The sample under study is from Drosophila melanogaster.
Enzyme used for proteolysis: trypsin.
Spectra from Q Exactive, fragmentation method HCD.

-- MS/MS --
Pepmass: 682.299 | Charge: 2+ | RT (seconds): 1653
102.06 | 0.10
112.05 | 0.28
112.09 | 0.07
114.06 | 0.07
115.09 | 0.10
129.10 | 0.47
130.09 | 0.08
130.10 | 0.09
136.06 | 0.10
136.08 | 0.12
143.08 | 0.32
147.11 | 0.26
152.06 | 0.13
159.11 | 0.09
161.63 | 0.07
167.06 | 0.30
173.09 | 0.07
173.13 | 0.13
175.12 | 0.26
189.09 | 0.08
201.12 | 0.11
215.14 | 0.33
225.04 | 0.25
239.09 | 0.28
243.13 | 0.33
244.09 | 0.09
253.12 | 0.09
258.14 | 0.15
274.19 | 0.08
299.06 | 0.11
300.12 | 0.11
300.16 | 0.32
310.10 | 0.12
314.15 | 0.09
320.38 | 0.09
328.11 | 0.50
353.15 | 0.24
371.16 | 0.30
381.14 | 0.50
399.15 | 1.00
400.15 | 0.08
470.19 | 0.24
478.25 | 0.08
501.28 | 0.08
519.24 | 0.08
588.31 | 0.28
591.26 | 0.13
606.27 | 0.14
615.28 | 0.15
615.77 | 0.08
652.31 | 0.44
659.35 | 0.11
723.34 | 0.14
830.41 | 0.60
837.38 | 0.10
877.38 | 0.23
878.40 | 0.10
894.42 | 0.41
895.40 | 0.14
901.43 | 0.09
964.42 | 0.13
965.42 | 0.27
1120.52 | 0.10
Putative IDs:
#1 [Gln->pyro-Glu]-QDTAAGNASSGM[Oxidation]VR, probability 0.99
Formula: C52H86N18O23S | Theoretical neutral mass: 1362.5834 Da | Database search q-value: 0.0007 | Neutral mass: 1362.583 Da
Identified fragments:
ion	m/z
imm R-NH3	112.09
y1+	175.12
y2+	274.19
a3+	300.12
b3-H2O+	310.10
int(AAGN)	314.15
b3+	328.11
a4+	371.16
b4-H2O+	381.14
b4+	399.15
b5+	470.19
y4+	478.25
y5-CH4SO+	501.28
y6-CH4SO+	588.31
y6+	652.31
y7-CH4SO+	659.35
y7+	723.34
y9-CH4SO+	830.41
y8+	837.38
y9-NH3+	877.38
y9+	894.42
y12-NH3+	1120.52